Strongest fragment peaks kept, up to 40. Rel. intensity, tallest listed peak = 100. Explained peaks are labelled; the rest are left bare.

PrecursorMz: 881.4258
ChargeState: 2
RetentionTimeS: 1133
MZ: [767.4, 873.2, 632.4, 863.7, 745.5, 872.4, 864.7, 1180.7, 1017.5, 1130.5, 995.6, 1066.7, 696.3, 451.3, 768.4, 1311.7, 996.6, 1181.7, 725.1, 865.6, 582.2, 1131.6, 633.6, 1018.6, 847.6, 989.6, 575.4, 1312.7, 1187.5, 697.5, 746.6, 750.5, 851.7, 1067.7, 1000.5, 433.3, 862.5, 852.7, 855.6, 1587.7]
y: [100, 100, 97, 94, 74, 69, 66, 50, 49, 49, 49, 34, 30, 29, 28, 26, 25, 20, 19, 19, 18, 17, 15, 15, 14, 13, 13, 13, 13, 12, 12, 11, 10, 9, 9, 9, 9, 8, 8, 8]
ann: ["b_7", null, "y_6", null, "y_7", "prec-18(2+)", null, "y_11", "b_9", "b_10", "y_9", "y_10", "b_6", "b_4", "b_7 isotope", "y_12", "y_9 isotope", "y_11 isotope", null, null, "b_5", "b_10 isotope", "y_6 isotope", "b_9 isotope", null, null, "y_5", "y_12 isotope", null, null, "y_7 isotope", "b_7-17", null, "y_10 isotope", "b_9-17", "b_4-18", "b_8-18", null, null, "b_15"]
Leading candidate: LN(-17.03)SH(+15.99)MNALHLGSQANR (tentative)

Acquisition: Derived from Homo sapiens. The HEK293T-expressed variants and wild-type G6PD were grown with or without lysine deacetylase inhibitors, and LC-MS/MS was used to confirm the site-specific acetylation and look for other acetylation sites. Recorded for this sample: strain: HEK293T; material: Flag-immunopurified G6PD from cells; genotype: G6PD site-specific acetyl-lysine K408; extract: in-gel trypsin digest of G6PD band. enzyme=trypsin. MS2 spectra: CID, acquired on LTQ Orbitrap. Fragment tolerance: 0.5 m/z.